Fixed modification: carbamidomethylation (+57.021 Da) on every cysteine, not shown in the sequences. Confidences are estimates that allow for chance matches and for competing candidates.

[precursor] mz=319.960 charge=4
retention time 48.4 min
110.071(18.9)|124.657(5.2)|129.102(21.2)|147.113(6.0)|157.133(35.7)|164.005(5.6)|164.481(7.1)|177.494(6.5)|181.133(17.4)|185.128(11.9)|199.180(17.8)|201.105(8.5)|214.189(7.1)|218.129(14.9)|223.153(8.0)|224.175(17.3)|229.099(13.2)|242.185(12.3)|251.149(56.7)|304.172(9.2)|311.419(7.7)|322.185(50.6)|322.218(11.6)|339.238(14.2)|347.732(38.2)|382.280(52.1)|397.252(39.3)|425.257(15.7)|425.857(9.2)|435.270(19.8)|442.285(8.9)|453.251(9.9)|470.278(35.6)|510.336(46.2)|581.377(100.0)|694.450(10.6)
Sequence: KLPMILALHLK
Est. probability: 0.99
Mods: none | Monoisotopic mass: 1275.8101 Da | Observed mass: 1275.811 Da
Fragment ions:
immonium H 110.07
y1-H2O 129.10
y1 147.11
int LA-CO 157.13
int LA 185.13
int PM-CO 201.11
a2 214.19
int LH-CO 223.15
b2-H2O 224.18
int PM 229.10
b2 242.19
int LH 251.15
int ALH 322.19
b3 339.24
y6++ 347.73
y3 397.25
int LALH 435.27
a4 442.29
b4-NH3 453.25
b4 470.28
y4 510.34
y5 581.38
y6 694.45

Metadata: Material from Homo sapiens was analysed. enzyme=trypsin. Fragmentation = HCD.